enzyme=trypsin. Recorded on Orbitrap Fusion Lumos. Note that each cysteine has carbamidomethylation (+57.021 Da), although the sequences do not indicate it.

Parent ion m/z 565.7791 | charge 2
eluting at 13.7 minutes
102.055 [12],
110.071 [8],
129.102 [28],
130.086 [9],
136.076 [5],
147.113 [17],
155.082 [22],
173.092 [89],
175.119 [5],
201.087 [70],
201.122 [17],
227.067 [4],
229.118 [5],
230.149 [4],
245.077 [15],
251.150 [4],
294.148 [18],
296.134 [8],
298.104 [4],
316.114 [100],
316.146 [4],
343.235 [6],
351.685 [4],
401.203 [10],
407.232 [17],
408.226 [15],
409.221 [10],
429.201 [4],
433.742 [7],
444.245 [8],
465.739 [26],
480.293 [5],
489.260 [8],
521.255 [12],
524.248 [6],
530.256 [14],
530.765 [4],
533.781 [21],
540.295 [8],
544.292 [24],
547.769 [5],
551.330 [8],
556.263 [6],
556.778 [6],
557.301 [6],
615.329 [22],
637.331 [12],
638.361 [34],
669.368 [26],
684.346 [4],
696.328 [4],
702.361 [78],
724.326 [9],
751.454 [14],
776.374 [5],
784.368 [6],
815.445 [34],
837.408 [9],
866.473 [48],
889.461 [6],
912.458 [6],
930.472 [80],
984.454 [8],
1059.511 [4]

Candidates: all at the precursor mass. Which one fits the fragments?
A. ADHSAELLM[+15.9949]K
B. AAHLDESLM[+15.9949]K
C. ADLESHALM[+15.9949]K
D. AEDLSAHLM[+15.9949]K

D
b and y ions that find a matching peak: 8 for A, 8 for B, 12 for C and 19 for D.

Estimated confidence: 99%
Peak identities:
* 316.114 = b3
* 173.092 = a2
* 930.472 = y8
* 702.361 = y6
* 201.087 = b2
* 866.473 = y8-CH4SO
* 815.445 = y7
* 638.361 = y6-CH4SO
* 129.102 = y1-H2O
* 465.739 = y8^2
* 544.292 = y4
* 615.329 = y5
* 533.781 = precursor-CH4SO^2
* 294.148 = y2
* 147.113 = y1
* 407.232 = y3
* 201.122 = LS internal
* 245.077 = ED internal
* 408.226 = y7^2
* 530.256 = y9^2
* 521.255 = y9-H2O^2
* 102.055 = Imm-E
* 401.203 = a4
* 409.221 = LSAH internal
* 837.408 = b8
* 130.086 = y1-NH3
* 724.326 = b7
* 551.330 = y5-CH4SO
* 110.071 = Imm-H
* 984.454 = b9
* 296.134 = SAH internal
* 433.742 = y8-CH4SO^2
* 343.235 = y3-CH4SO
* 556.778 = precursor-H2O^2
* 912.458 = y8-H2O
* 229.118 = DL internal
* 480.293 = y4-CH4SO
* 351.685 = y6^2
* 298.104 = b3-H2O
* 1059.511 = y9
* 230.149 = y2-CH4SO
* 696.328 = a7
* 684.346 = y6-H2O
* 429.201 = b4
* 227.067 = ED-H2O internal
* 251.150 = HL internal